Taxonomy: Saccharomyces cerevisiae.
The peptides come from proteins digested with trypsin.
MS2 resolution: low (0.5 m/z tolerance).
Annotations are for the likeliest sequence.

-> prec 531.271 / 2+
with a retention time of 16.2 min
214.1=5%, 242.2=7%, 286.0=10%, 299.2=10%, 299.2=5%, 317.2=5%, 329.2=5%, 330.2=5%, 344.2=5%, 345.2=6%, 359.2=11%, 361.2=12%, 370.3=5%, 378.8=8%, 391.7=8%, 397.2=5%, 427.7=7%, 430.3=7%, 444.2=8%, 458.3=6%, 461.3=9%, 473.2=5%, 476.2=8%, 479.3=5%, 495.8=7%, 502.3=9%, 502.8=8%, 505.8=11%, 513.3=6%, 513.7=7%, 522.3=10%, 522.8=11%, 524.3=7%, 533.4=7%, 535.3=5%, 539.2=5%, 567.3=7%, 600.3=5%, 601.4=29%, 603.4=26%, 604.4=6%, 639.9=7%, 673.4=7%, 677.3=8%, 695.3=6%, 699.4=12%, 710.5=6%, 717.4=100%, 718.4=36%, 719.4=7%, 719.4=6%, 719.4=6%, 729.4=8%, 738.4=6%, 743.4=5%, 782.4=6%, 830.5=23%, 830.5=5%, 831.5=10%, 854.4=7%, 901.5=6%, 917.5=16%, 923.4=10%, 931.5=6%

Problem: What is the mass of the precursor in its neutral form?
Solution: 1060.527 Da, obtained as 2 × (m/z − 1.00728).

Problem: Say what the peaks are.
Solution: 476.2 is y4, 533.4 is y5, 717.4 is y7, 699.4 is b8-H2O, 317.2 is a4, 522.3 is prec-H2O^2+, 718.4 is y7 M+1

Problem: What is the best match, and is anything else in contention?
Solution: DAGTIAGMNVL - fairly confident, 90%

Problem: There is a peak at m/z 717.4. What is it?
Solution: m/z 717.4 is labelled y7, which refers to the last 7 residues (IAGMNVL), charge 1+.

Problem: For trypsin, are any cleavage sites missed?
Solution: No site was missed.